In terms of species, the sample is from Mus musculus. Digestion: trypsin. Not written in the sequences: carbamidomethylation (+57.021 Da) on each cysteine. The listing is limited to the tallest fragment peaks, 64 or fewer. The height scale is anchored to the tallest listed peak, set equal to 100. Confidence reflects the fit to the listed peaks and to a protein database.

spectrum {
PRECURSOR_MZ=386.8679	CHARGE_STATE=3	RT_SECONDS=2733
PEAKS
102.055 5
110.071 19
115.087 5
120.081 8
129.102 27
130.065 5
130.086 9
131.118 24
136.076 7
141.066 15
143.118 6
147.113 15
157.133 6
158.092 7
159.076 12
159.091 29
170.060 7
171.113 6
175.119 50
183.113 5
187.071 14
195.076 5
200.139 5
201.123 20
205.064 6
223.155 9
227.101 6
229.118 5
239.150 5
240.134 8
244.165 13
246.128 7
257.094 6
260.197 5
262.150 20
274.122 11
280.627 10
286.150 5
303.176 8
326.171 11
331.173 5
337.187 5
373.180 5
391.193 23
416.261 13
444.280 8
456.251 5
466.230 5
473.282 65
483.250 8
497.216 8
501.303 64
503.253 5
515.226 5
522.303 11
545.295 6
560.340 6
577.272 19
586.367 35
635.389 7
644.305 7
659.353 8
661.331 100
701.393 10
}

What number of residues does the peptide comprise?
A total of 9 residues.

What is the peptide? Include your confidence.
KQPEVWESR
ID confidence: high
Close rivals: none

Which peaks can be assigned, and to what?
102.06 [E immonium], 120.08 [b2-H2O++], 158.09 [y1-NH3], 159.09 [W immonium], 175.12 [y1], 239.15 [b2-H2O], 240.13 [b2-NH3], 262.15 [y2], 280.63 [y4-NH3++], 326.17 [internal-PEV], 337.19 [b3-NH3], 373.18 [y3-H2O], 391.19 [y3], 466.23 [b4-NH3], 483.25 [b4], 577.27 [y4]
Probable second peptide in the scan: ICGPSLK, charge 2, m/z 387.71; its peaks: 147.11 [y1], 260.20 [y2], 274.12 [b2], 444.28 [y4], 501.30 [y5], 515.23 [b5], 661.33 [y6]